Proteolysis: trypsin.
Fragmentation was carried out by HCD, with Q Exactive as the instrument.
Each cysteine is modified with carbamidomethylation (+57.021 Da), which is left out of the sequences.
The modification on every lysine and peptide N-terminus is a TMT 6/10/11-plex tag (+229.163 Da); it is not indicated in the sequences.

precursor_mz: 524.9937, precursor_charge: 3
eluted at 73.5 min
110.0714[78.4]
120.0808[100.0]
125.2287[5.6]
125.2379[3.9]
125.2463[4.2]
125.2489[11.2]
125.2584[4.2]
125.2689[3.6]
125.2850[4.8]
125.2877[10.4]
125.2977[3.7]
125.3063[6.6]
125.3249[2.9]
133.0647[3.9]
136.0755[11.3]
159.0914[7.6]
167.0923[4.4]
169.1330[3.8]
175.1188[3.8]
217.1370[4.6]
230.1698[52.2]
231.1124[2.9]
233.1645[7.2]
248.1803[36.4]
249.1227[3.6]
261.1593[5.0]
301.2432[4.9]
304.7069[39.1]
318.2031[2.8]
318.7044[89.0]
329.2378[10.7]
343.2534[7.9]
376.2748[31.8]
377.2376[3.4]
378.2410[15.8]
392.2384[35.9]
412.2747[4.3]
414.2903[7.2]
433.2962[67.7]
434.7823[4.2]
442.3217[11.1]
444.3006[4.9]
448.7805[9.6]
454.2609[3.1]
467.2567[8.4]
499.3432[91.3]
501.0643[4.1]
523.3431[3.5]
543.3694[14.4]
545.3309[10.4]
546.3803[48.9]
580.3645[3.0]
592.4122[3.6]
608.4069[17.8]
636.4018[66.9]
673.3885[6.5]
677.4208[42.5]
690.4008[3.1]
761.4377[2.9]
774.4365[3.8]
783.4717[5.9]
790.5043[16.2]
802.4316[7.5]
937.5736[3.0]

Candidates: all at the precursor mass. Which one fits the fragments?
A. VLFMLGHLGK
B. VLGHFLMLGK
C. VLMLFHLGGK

Answer: B (VLGHFLMLGK). Matched b and y ions by option: 5 for A, 14 for B and 4 for C.

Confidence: almost certain
Labelled peaks: 120.0808 (immonium F), 499.3432 (b3), 318.7044 (b4 2+), 110.0714 (immonium H), 433.2962 (y2), 636.4018 (b4), 230.1698 (intact tag), 546.3803 (y3), 677.4208 (y4), 392.2384 (b5 2+), 376.2748 (y1), 608.4069 (a4), 790.5043 (y5), 442.3217 (b2), 329.2378 (b1), 448.7805 (b6 2+), 233.1645 (internal-FL-CO), 783.4717 (b5), 261.1593 (internal-FL), 301.2432 (a1), 937.5736 (y6)